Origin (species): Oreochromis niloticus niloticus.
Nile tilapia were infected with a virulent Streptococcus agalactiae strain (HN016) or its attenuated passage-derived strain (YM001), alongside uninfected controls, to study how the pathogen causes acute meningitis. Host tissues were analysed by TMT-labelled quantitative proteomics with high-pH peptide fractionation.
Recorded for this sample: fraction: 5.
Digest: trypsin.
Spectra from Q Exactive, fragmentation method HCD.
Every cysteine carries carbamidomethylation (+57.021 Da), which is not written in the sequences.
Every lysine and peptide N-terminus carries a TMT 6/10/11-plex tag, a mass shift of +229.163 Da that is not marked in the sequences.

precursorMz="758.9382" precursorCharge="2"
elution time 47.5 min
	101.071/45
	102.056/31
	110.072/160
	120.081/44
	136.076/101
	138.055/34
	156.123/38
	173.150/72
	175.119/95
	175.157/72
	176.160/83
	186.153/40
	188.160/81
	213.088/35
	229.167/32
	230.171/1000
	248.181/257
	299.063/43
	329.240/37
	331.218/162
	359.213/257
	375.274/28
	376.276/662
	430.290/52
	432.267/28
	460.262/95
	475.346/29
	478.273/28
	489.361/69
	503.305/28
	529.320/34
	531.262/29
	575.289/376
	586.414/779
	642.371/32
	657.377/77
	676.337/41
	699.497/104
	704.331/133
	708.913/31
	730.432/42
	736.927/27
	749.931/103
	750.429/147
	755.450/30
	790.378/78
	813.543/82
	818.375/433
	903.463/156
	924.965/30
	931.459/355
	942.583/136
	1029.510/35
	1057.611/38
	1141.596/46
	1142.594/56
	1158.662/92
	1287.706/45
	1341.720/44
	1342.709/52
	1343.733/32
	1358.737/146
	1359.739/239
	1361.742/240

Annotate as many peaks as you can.
230.171 cleaved tag; 586.414 y3+; 376.276 y1+; 818.375 b5+; 575.289 b3+; 931.459 b6+; 359.213 b1+; 331.218 a1+; 903.463 a6+; 750.429 parent-NH3++; 942.583 y6+; 704.331 b4+; 699.497 y4+; 749.931 parent-H2O++; 460.262 b2+; 1158.662 y8+; 813.543 y5+; 790.378 a5+; 489.361 y2+; 1142.594 b8+ M+1; 1141.596 b8+; 676.337 a4+; 1057.611 y7+; 102.056 immonium E; 432.267 a2+

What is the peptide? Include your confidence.
ETDENLPLK (prob. 0.99)